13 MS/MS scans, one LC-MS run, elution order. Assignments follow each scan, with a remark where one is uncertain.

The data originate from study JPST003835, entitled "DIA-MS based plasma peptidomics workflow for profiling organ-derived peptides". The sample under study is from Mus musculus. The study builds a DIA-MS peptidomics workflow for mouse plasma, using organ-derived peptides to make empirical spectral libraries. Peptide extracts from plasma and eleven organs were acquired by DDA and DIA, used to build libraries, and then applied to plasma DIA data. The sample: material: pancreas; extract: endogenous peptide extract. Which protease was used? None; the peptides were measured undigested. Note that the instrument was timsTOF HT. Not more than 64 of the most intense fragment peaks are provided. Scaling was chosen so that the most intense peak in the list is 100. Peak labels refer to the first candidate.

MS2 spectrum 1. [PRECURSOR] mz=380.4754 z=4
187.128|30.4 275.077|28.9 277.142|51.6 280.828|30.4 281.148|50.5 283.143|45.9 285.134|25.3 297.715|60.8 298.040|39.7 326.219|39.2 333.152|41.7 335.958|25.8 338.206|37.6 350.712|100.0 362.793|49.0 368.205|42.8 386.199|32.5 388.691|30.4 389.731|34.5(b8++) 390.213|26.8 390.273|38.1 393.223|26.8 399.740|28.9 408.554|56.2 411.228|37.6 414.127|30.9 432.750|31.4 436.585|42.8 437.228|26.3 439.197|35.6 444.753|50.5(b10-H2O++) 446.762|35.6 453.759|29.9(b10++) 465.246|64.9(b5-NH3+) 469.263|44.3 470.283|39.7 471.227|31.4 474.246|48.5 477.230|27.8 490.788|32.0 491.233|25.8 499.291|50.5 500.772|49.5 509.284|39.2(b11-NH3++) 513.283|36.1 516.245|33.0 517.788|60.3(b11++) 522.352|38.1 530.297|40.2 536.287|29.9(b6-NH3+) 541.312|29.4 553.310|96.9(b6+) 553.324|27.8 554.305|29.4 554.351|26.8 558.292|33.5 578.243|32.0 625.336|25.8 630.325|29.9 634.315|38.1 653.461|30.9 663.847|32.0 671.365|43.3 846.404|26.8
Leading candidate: PKGAQAPKGAQAPVKA (60%)

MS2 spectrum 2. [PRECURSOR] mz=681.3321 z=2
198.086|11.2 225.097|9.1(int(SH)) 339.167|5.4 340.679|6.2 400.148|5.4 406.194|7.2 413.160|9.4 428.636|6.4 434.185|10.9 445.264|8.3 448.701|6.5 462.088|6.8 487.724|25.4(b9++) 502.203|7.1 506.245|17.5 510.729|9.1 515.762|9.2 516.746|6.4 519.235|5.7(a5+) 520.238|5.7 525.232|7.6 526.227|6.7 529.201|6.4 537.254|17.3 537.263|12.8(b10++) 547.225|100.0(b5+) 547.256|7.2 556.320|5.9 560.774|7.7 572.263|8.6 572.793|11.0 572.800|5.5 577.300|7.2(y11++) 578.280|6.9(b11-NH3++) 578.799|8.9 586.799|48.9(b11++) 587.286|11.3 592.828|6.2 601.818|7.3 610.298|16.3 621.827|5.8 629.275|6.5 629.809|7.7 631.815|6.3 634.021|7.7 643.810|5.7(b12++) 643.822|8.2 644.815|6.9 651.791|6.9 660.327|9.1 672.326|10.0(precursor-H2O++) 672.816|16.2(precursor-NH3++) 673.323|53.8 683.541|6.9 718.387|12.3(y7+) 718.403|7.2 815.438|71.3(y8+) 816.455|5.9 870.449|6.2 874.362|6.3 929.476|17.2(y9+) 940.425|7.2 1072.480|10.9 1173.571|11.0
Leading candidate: (pyro)-QPSHNPSSRVVNG (99%)
Calculated monoisotopic mass: 1360.6484 Da

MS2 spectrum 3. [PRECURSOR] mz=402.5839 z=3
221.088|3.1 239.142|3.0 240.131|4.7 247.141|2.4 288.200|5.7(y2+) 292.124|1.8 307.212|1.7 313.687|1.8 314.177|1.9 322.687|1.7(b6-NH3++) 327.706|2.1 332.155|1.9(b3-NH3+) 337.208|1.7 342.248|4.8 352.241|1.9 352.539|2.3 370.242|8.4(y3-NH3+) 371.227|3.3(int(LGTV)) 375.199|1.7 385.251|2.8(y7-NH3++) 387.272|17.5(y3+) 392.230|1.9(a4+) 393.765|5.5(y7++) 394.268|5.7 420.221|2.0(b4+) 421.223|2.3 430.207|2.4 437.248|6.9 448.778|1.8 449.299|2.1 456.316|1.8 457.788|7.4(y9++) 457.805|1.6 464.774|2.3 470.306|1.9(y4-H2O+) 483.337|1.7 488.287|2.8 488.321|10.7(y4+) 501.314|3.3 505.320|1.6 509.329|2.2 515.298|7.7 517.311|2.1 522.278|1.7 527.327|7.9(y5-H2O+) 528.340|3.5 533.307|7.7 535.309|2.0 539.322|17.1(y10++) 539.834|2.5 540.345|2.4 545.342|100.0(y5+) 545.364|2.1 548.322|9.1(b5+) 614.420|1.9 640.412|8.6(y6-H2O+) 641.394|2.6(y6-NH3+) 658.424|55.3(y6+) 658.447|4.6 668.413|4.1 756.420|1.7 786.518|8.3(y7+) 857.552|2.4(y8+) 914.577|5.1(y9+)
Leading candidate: KYGAKLGTVIR (99%)
Calculated monoisotopic mass: 1204.7292 Da

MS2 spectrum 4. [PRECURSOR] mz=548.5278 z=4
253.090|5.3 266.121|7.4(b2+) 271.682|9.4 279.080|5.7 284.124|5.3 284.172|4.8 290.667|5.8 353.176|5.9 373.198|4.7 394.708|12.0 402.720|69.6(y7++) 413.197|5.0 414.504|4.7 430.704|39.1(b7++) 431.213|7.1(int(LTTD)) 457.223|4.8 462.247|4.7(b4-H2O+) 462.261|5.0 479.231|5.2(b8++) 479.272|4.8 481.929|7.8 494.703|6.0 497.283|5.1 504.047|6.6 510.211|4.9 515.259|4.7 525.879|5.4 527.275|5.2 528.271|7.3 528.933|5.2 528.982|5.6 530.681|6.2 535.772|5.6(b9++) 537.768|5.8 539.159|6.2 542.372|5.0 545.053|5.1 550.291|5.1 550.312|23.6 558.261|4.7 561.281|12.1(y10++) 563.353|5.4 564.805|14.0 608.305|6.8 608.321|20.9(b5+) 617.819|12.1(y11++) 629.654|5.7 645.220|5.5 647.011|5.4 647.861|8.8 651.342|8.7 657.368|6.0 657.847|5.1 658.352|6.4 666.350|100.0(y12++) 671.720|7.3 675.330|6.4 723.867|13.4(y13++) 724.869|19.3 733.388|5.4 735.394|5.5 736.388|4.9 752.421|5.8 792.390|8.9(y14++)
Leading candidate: HQTIQHDPLTTDLRSSADR (90%)
Calculated monoisotopic mass: 2190.0778 Da
Organism: Mus musculus

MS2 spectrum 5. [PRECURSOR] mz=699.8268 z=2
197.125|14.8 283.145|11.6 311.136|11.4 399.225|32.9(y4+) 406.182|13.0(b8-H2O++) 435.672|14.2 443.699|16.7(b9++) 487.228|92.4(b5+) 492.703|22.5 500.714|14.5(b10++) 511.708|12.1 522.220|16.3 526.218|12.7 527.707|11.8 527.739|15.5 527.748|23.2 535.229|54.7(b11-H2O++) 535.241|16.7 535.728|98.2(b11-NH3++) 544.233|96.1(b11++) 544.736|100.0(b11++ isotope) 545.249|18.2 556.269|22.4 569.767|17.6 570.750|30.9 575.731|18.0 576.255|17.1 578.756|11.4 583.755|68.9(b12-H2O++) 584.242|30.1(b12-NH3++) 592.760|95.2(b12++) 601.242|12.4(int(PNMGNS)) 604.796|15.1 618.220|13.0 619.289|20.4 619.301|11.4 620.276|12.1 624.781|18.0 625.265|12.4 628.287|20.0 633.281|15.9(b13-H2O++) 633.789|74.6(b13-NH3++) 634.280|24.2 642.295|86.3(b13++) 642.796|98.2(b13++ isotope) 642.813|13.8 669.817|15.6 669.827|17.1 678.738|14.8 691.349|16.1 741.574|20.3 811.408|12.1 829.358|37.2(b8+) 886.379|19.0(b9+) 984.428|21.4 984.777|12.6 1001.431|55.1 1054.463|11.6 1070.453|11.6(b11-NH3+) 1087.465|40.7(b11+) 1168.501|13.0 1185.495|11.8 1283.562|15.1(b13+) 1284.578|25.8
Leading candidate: ARSGDPNMGNSPVP (99%)
Calculated monoisotopic mass: 1397.6358 Da
Organism: Mus musculus

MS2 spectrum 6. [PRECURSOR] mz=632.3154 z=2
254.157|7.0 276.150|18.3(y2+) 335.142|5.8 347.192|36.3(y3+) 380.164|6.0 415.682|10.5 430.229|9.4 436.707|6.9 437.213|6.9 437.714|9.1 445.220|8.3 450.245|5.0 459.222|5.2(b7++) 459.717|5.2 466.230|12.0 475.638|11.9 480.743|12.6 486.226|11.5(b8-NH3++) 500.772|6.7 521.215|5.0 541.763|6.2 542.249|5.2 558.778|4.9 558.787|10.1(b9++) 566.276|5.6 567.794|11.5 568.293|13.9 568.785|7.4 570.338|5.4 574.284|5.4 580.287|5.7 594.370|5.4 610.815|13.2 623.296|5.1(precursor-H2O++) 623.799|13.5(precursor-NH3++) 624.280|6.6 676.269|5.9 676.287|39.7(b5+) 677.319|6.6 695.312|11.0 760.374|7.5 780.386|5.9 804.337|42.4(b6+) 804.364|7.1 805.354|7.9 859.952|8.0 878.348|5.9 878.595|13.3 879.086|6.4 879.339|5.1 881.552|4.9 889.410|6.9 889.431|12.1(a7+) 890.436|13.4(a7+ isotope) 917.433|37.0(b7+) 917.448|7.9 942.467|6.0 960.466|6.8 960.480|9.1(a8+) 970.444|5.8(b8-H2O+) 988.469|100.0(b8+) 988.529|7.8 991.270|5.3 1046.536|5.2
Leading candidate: WSRMDQLAKE (99%)
Calculated monoisotopic mass: 1262.6078 Da
Organism: Mus musculus

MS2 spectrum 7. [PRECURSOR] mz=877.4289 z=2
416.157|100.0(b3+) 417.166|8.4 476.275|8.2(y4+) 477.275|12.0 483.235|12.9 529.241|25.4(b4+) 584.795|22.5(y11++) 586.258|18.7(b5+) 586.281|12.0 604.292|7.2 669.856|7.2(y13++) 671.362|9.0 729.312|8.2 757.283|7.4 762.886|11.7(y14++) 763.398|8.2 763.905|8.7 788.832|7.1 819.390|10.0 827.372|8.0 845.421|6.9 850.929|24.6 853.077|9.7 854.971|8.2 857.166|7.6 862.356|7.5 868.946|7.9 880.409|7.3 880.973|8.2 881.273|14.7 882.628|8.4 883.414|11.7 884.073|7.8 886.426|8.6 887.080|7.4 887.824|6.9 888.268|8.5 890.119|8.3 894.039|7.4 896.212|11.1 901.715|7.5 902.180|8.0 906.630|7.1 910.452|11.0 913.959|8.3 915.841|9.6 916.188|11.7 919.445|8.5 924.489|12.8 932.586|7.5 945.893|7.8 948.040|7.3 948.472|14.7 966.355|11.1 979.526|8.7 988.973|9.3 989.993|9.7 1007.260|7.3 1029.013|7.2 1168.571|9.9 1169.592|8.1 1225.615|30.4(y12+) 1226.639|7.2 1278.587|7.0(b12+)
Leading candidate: NDWIGPPNNNGVTKEV (90%)
Calculated monoisotopic mass: 1752.8431 Da

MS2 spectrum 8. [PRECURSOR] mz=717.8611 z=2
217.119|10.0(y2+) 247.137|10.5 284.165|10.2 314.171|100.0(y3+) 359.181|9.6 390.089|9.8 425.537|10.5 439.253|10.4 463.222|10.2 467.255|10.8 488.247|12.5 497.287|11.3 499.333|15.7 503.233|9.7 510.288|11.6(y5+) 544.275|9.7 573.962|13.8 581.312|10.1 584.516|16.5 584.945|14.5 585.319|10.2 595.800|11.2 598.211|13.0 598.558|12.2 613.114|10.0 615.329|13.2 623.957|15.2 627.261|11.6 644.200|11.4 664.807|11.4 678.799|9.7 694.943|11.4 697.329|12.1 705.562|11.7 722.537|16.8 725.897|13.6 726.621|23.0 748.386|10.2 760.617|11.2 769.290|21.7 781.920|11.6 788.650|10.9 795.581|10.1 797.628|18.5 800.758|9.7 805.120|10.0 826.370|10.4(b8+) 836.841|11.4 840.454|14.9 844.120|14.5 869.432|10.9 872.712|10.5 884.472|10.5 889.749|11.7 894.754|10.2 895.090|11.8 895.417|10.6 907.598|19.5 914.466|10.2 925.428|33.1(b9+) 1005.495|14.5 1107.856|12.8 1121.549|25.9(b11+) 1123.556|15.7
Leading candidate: PPSDDSQVVPVPPT (90%)
Calculated monoisotopic mass: 1433.7038 Da
Organism: Mus musculus

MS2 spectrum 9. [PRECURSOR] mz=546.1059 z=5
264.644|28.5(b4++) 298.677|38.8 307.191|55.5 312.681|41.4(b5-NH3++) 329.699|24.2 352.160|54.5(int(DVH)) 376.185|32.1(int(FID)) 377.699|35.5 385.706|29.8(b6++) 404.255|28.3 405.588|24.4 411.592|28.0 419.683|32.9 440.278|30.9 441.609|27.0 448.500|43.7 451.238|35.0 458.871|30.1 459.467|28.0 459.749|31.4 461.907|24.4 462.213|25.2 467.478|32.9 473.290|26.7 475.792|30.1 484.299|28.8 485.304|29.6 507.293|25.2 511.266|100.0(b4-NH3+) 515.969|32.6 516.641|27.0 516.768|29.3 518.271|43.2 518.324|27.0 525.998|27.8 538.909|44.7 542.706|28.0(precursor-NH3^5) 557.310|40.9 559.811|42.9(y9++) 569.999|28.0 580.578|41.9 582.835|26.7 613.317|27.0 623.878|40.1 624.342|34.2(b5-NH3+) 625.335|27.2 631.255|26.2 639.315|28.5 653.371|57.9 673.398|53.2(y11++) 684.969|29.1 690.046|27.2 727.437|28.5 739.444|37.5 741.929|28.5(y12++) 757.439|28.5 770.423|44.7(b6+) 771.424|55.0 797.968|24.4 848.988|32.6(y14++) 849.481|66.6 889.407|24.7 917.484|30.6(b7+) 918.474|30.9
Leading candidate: KRENLEFIDVHVKLPRFKIEES (90%)
Calculated monoisotopic mass: 2725.4915 Da
Organism: Mus musculus

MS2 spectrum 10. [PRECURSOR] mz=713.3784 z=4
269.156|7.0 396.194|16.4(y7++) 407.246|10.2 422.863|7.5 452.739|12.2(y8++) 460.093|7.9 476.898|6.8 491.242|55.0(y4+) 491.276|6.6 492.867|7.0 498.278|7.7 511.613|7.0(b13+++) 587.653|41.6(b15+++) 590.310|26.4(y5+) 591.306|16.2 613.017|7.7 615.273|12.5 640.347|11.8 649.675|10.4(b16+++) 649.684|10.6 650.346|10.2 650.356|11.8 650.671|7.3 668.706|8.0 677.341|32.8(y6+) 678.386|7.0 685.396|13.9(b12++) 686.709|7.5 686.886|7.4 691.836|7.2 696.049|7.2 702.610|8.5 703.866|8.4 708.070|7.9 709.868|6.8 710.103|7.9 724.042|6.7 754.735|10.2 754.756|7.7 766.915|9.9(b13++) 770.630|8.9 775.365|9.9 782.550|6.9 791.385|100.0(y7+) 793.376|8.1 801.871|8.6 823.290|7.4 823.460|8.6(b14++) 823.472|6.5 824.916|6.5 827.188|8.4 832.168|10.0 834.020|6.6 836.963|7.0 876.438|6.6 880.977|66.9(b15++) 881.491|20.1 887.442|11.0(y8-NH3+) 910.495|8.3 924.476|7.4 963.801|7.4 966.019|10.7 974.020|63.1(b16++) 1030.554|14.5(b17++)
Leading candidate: PRKPSVFTRVSNYIDWINSVMARN (90%)
Calculated monoisotopic mass: 2849.4759 Da
Organism: Mus musculus

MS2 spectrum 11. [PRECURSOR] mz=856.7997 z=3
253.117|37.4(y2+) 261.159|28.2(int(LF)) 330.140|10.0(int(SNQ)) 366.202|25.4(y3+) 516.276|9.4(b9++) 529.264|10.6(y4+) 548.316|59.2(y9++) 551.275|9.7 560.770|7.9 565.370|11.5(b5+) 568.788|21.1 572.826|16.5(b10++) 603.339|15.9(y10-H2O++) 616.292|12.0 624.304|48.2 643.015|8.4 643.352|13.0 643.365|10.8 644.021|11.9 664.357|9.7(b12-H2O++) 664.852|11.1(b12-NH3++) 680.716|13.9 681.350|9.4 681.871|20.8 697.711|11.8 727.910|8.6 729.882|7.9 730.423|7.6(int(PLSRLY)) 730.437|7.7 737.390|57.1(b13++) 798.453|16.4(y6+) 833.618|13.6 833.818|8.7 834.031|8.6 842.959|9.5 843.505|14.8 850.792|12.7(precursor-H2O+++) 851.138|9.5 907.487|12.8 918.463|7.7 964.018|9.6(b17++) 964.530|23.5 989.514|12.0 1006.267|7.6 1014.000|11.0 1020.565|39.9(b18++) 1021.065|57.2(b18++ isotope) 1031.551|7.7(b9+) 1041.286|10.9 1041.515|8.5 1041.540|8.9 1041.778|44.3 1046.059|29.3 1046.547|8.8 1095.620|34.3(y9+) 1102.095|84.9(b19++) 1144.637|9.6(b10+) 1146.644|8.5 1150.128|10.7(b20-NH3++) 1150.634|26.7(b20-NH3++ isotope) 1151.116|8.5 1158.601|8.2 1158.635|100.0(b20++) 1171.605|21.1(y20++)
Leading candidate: LLPQIHEAEISNQPLSRLYLFS (90%)
Calculated monoisotopic mass: 2567.3748 Da
Organism: Mus musculus

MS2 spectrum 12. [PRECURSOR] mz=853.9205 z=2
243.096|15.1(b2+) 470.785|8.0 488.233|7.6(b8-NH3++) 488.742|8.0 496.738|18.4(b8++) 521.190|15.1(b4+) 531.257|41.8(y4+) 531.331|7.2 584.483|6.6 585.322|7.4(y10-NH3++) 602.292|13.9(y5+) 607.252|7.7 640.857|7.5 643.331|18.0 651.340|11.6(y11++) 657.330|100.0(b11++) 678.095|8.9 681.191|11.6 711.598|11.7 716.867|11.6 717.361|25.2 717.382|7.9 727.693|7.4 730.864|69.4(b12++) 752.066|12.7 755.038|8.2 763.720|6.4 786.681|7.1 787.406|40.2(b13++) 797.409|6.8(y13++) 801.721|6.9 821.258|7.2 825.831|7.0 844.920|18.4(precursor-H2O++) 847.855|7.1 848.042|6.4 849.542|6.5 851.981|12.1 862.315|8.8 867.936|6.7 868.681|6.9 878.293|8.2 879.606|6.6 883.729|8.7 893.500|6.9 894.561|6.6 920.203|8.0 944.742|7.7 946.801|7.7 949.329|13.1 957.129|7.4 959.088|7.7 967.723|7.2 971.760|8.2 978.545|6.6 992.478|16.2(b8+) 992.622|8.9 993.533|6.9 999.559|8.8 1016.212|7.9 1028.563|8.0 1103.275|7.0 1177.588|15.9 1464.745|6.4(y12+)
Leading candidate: (ac)-AEYDLTTRIAHFLD (99%)
Calculated monoisotopic mass: 1705.8312 Da
Organism: Mus musculus

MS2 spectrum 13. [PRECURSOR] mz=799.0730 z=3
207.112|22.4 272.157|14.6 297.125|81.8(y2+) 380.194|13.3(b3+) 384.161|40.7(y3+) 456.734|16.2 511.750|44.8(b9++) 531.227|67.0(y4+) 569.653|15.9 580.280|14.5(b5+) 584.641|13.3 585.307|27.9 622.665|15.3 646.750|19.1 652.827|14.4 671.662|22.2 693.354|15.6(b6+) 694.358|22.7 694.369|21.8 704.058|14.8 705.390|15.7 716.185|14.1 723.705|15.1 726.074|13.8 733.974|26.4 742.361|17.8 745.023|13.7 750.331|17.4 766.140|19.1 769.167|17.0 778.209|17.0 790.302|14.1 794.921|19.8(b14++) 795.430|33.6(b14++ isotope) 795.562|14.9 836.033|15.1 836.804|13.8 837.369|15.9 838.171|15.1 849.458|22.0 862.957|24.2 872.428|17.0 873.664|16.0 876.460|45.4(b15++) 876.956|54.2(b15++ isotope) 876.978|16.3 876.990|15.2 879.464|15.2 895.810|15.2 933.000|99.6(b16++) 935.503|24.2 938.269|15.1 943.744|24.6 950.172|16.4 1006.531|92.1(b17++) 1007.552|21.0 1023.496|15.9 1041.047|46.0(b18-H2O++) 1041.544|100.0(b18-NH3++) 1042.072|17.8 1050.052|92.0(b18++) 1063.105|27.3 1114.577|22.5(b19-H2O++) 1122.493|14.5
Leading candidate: IHEAEISNQPLSRLYLFSFM (90%)
Calculated monoisotopic mass: 2394.2042 Da
Organism: Mus musculus